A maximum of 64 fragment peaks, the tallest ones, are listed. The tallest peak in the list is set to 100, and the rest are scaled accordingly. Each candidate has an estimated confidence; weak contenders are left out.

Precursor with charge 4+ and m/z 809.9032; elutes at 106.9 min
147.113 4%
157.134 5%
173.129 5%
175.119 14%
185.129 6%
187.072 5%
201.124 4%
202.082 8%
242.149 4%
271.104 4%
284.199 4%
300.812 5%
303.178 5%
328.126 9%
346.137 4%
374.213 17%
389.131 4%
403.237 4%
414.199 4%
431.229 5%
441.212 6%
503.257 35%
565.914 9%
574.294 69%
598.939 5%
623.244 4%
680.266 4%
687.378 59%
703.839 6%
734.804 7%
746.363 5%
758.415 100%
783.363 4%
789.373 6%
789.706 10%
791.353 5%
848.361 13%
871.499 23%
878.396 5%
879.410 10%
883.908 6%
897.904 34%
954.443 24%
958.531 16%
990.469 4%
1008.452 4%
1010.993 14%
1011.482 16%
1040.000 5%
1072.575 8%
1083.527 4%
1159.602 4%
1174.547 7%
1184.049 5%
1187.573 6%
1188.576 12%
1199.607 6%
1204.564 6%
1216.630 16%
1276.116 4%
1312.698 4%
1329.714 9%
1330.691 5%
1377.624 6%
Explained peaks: int(LA-CO) (157.134) | int(SL-CO) (173.129) | y1 (175.119) | int(LA) (185.129) | b2 (187.072) | int(SL) (201.124) | int(SN) (202.082) | int(IIG) (284.199) | y2 (303.178) | int(GSNS) (346.137) | y3 (374.213) | b4 (389.131) | y4 (503.257) | b16^3 (565.914) | y5 (574.294) | b17^3 (598.939) | b6 (623.244) | b7 (680.266) | y6 (687.378) | b14^2 (734.804) | y7 (758.415) | b23^3 (789.373) | b23^3 13C (789.706) | b15^2 (791.353) | b16^2 (848.361) | y8 (871.499) | b17^2 (897.904) | b18^2 (954.443) | y9 (958.531) | b19^2 (1010.993) | y10 (1072.575) | y11 (1159.602) | b23-H2O^2 (1174.547) | y12-NH3 (1199.607) | y12 (1216.630) | y13-NH3 (1312.698) | y13 (1329.714)
Candidate: ADSDPHGPHTC(cam)GHVLNVIIGSNSLALAEAQR
P(correct): 99%
Modifications: carbamidomethylation on C11
Formula: C136H218N44O46S
Precursor error: +1.4 ppm
Matched intensity: 78%
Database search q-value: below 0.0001
Observed mass: 3235.584 Da
Residues the ladder does not order: A1-D2, S3-D4, P5-H6, P8-V14

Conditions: The specimen is from Rattus norvegicus. Recorded for this sample: strain: Sprague-Dawley; material: liver; treatment: disulfiram; dose: 100 mg/kg body weight; medium: standard diet; time: 12 weeks. Proteolysis was carried out with trypsin. Acquisition details: instrument Q Exactive, fragmentation HCD.